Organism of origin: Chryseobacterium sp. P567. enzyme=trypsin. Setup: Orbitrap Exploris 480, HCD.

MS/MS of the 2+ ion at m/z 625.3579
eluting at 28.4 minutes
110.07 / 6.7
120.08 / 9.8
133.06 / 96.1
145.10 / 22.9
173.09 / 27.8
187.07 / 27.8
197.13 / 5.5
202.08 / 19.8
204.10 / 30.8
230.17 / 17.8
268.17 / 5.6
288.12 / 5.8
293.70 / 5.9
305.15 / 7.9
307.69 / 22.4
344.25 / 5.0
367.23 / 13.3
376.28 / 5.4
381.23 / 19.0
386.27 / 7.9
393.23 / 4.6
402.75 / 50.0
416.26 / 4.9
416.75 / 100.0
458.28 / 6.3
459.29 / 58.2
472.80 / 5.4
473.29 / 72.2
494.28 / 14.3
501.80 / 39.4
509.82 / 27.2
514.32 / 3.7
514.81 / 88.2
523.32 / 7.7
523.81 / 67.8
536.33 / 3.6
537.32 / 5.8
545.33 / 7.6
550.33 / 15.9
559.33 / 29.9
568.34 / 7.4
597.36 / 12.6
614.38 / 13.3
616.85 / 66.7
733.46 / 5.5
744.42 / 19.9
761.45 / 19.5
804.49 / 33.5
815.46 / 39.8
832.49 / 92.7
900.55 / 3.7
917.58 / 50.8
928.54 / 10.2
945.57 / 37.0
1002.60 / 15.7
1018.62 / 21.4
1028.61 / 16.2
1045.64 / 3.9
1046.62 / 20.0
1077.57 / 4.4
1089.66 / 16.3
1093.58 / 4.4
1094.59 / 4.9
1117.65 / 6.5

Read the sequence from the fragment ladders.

The uncharged mass of the precursor at m/z 625.3579 (2+) is 1248.701 Da.

y ladder (C-terminus first), start = water + proton (19.018):
y1 133.06: +114.04 = N
y2 204.10: +71.04 = A
y3 305.15: +101.05 = T
Taking the last y ion from MH+ leaves 944.56 = a gap that this step does not resolve

b series (read from the N-terminus; start 1.007, a proton):
b1 386.27: +385.26 = R with the terminal +229.16
b3 614.38: +228.11 = perhaps D + L/I, or E + V, or M + P (order unknown)
b4 761.45: +147.07 = F
b5 832.49: +71.04 = A
b6 945.57: +113.08 = L/I
b7 1046.62: +101.05 = T
b8 1117.65: +71.03 = A
Remaining mass between the last b ion and MH+ - H2O: 114.05 = N

These steps get as far as (+229.16)-R[gap 228.11]FALTAN, leaving the gaps open. L is written for L/I.

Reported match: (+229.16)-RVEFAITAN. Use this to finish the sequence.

- VE: calculated 228.111, observed 228.11
The whole peptide comes to 1248.703 Da, against 1248.701 measured.

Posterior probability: 0.99
Labelled peaks:
133.06,y1
204.10,y2
305.15,y3
386.27,b1
614.38,b3
761.45,b4
381.23,b4^2
832.49,b5
416.75,b5^2
945.57,b6
473.29,b6^2
1046.62,b7
523.81,b7^2
1117.65,b8
559.33,b8^2
187.07,y2-NH3
288.12,y3-NH3
597.36,b3-NH3
744.42,b4-NH3
815.46,b5-NH3
928.54,b6-NH3
1028.61,b7-H2O
514.81,b7-H2O^2
550.33,b8-H2O^2
733.46,a4
804.49,a5
917.58,a6
1018.62,a7
1089.66,a8
616.85,p-NH3^2
145.10,internal-TA-CO
173.09,internal-TA
120.08,imm(F)
230.17,cleaved tag